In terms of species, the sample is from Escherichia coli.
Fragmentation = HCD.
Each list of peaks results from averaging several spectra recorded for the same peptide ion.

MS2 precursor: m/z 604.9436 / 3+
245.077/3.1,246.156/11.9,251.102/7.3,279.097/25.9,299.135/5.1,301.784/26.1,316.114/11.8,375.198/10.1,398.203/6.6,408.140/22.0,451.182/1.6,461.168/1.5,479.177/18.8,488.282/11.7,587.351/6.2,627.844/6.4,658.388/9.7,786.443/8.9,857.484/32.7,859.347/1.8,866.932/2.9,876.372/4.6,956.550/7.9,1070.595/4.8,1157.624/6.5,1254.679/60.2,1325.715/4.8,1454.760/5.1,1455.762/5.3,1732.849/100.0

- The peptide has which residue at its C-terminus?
  The residue is arginine (R).

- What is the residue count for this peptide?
  16 residues in total.

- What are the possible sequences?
  YDEAPS[Phospho]NVAQAVIEAR (confidence 99%)

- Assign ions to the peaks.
  y8 (857.484); b2 (279.097); b3 (408.140); b4 (479.177); y2 (246.156); int. DEA (316.114); y4 (488.282); y3 (375.198); y6 (658.388); y7 (786.443); y9 (956.550); a2 (251.102); y5 (587.351); y10 (1070.595); int. DE (245.077); a4 (451.182); b4-H2O (461.168)